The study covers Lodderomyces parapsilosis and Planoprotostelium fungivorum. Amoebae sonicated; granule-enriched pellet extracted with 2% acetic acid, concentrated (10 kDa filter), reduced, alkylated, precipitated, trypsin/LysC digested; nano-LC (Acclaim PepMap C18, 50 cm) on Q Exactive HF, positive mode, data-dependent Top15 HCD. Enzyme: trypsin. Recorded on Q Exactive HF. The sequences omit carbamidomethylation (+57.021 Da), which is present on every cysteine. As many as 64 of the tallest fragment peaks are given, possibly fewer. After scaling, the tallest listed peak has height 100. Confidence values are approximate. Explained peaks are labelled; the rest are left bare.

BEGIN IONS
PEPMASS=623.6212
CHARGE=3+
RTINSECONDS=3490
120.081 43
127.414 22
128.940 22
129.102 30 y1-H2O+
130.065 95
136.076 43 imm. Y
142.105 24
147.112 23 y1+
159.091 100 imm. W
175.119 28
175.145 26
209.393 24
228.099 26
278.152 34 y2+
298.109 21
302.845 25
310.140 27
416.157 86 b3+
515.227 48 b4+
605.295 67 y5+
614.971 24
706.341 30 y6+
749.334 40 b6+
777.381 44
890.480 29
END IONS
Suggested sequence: DYHVYAVEWTPTEMK
Probability correct: 0.99
Modified residues: none; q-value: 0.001; Species: Planoprotostelium fungivorum; Measured neutral mass: 1867.842 Da; Order not fixed by the main ion series: D1-H3, Y5-A6, V7-W9, P11-E13